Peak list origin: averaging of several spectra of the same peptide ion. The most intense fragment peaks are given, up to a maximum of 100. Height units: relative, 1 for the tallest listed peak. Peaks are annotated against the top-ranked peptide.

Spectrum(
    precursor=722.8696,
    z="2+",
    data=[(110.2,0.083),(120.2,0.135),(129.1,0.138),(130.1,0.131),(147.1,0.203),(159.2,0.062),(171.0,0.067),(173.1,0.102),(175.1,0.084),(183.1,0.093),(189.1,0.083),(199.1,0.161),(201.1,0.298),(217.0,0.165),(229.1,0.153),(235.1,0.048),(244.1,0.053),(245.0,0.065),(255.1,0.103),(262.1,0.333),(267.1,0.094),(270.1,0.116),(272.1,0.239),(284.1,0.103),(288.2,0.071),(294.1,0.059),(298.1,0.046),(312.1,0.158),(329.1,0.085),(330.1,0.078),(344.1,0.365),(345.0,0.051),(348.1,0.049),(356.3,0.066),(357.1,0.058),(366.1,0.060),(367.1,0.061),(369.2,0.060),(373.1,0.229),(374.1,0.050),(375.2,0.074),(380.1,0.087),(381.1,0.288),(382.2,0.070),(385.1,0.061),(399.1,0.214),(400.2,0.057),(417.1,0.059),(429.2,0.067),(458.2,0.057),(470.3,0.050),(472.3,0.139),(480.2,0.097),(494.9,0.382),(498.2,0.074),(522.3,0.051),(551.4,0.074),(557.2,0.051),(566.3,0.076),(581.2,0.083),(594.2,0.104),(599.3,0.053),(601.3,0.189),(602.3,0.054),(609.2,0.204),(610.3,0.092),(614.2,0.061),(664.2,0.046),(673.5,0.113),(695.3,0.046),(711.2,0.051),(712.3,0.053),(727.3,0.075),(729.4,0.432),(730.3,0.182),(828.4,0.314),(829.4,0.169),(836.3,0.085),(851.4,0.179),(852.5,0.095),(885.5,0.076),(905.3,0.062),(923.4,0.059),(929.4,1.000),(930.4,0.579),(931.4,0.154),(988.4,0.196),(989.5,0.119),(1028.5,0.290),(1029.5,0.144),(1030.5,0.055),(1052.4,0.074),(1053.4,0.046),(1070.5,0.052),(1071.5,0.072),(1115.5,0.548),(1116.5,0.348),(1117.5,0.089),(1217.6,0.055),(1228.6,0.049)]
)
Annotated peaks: 147.1 y1 | 262.1 y2 | 375.2 y3 | 522.3 y4 | 609.2 y5 | 851.4 y7 | 988.4 y8 | 494.9 y8^2+ | 551.4 y9^2+ | 673.5 y11^2+ | 229.1 b2 | 344.1 b3 | 594.2 b5 | 836.3 b7 | 923.4 b8 | 1070.5 b9 | 129.1 y1-H2O | 244.1 y2-H2O | 245.0 y2-NH3 | 905.3 b8-H2O | 1052.4 b9-H2O | 201.1 a2 | 429.2 a4 | 566.3 a5 | 695.3 a6 | 610.3 y5 13C | 852.5 y7 13C | 989.5 y8 13C | 1053.4 b9-H2O 13C
Putative peptide: VEDIHEISFIDK 0.99
Modified residues: none
Elemental formula: C65H101N15O22
Monoisotopic mass: 1443.7246 Da
Share of listed intensity explained: 29%
Bond coverage: 10 of 11
Order not shown by the fragments: E6-I7

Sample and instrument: Taxon: Zea mays. Dissociation method: HCD. Fragments were measured at unit resolution, so match them within 0.5 m/z.